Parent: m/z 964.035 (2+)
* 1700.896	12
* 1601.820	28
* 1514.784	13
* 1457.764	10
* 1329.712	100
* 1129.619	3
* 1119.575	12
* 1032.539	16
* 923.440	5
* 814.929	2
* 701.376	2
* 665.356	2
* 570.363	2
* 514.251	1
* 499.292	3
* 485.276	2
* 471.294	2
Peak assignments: 1032.54 y8; 1119.58 y9 +S; 1329.71 y11 +PL; 665.36 y11^2; 1457.76 y13 +GA; 1514.78 y14 +G; 1601.82 y15 +S; 1700.90 y16 +V
Call: LLVSGGAPLSPEIEEFLR - 90%
PTMs: none
Monoisotopic mass: 1926.0462 Da
Matched intensity: 90%
Bonds covered: 7 of 17
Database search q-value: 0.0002
Observed mass: 1926.055 Da

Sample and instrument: organism=Arabidopsis thaliana. Sample details: strain: Col-0; time: 2.5 weeks growth; medium: soil, 16 hour photoperiod. Peptides were produced with trypsin as the protease. Spectra were acquired on Q Exactive.